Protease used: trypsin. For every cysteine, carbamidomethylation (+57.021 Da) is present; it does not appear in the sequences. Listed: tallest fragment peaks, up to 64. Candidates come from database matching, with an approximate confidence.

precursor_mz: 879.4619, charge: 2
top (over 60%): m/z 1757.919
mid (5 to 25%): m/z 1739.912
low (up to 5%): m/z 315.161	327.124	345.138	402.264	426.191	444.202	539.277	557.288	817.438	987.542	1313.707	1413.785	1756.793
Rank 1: ENTVIVDGLGDKDAIAK 90%
Formula: C75H128N20O28 | Monoisotopic mass: 1756.9207 Da | Mass error: -6.5 ppm | Matched intensity: 93% | Cleavages seen: 6 of 16 | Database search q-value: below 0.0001 | Precursor neutral mass: 1756.909 Da | Residues whose order the peaks leave open: E1-T3, V6-D7, G8-L9, G10-D13, A14-K17
Ions assigned:
1757.92,precursor
557.29,b5
426.19,b4-H2O
327.12,b3-H2O
817.44,y8
444.20,b4
345.14,b3
987.54,y10
1413.79,y14
402.26,y4
539.28,b5-H2O